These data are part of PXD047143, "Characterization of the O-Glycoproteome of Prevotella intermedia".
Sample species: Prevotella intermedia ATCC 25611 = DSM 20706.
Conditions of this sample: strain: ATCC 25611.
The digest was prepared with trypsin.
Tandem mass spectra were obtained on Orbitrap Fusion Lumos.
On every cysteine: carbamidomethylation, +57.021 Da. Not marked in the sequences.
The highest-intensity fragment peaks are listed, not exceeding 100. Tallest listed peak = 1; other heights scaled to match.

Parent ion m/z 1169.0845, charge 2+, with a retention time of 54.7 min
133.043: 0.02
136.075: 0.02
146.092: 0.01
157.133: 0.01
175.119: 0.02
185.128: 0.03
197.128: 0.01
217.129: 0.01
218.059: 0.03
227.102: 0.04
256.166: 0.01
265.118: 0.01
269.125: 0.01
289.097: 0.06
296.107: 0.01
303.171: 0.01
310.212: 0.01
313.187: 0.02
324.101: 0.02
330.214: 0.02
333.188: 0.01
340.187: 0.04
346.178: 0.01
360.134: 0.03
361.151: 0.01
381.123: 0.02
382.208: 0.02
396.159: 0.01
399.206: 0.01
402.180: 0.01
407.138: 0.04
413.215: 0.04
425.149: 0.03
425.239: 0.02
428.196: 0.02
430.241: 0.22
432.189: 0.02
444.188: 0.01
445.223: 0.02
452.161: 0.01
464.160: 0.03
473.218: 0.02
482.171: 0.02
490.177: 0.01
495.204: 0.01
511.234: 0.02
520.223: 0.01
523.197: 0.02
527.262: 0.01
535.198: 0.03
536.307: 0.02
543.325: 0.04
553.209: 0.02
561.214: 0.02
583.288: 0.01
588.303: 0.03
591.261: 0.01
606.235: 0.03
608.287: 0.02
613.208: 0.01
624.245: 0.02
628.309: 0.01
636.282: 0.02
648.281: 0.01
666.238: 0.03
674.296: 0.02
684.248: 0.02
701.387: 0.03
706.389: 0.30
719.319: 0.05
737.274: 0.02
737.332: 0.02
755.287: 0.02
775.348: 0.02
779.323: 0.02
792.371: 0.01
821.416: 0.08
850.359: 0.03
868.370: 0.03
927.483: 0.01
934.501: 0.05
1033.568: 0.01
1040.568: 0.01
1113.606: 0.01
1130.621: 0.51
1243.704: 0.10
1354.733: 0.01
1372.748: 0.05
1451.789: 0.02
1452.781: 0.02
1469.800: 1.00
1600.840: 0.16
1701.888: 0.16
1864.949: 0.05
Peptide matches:
1. LAAGCYTMPEIPVIDYLPASR (99%)
Modifications: only the fixed ones
Chemical formula: C105H165N25O31S2
Monoisotopic mass: 2336.1545 Da
Precursor mass error: -0.0 ppm
Matched intensity: 84%
Bond coverage: 18 of 20
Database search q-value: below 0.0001
Neutral mass: 2336.154 Da
Fragment ions:
  133.043 C(cam) immonium
  136.075 Y immonium
  157.133 a2
  175.119 y1
  185.128 b2
  197.128 internal PV
  218.059 internal GC
  227.102 internal PE
  256.166 b3
  265.118 internal YT
  289.097 internal AGC
  296.107 internal CY-CO
  310.212 internal IPV
  313.187 b4
  324.101 internal CY
  333.188 y3
  340.187 internal PEI
  360.134 internal AAGC
  381.123 internal GCY
  396.159 internal YTM
  407.138 internal CYT-H2O
  413.215 y4-NH3
  425.149 internal CYT
  425.239 internal PVID
  430.241 y4
  445.223 a5
  452.161 internal AGCY
  473.218 b5
  482.171 internal GCYT
  536.307 internal PEIPV
  543.325 y5
  588.303 internal PVIDY
  608.287 a6
  636.282 b6
  701.387 internal PVIDYL
  706.389 y6
  719.319 b7-H2O
  737.332 b7
  821.416 y7
  850.359 b8-H2O
  868.370 b8
  934.501 y8
  1033.568 y9
  1130.621 y10
  1243.704 y11
  1354.733 y12-H2O
  1372.748 y12
  1451.789 y13-H2O
  1452.781 y13-NH3
  1469.800 y13
  1600.840 y14
  1701.888 y15
  1864.949 y16